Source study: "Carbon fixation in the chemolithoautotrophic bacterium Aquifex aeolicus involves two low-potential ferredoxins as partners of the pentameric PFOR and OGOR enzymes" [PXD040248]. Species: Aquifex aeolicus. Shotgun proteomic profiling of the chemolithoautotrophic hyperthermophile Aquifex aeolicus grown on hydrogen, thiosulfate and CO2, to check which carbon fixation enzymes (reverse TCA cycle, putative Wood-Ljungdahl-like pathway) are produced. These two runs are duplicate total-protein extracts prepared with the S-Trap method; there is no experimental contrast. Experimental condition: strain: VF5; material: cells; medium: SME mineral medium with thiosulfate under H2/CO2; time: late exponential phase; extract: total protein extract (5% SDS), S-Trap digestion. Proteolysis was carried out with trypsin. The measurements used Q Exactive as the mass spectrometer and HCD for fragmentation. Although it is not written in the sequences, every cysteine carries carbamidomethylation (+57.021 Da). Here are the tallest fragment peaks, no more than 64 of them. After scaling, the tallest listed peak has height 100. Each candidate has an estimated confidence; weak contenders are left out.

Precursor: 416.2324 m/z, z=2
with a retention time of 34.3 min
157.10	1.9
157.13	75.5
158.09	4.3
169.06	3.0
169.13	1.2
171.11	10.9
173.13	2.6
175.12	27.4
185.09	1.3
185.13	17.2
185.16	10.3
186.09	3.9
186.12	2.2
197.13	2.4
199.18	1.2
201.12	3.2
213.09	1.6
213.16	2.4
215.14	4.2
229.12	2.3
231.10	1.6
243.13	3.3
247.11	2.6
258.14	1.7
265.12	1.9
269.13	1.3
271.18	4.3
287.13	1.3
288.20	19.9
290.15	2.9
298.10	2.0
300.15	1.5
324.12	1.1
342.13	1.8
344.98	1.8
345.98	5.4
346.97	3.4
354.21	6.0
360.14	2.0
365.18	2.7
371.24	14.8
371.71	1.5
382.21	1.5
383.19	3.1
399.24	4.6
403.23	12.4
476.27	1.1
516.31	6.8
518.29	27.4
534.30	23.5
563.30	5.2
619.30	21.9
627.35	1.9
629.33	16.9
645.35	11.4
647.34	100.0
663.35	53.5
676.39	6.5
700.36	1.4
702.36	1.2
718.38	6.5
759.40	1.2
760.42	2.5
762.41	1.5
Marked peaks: y1 (175.12), y2 (288.20), y4 (518.29), y5 (647.34), y6 (760.42), b2 (185.13), y1-NH3 (158.09), y2-NH3 (271.18), y3-H2O (399.24), y5-H2O (629.33), y6-H2O²⁺ (371.71), a2 (157.13), internal ET-H2O (213.09), internal IE-CO (215.14), internal ET (231.10), internal IE (243.13), internal ETE-H2O (342.13), internal ETE (360.14)
Match: AIETEIR
Certainty: 0.98
Molecular formula: C35H62N10O13 | Calculated mass: 830.4498 Da | Explained intensity: 55% | Bond coverage: 5 of 6 | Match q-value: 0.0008 | Species: Aquifex aeolicus | Precursor neutral mass: 830.450 Da
Likely interfering peptide: AVEYPVR/2 at m/z 417.23, with b2 (171.11), b3 (300.15), y3 (371.24), y4 (534.30), y5 (663.35), y6 (762.41)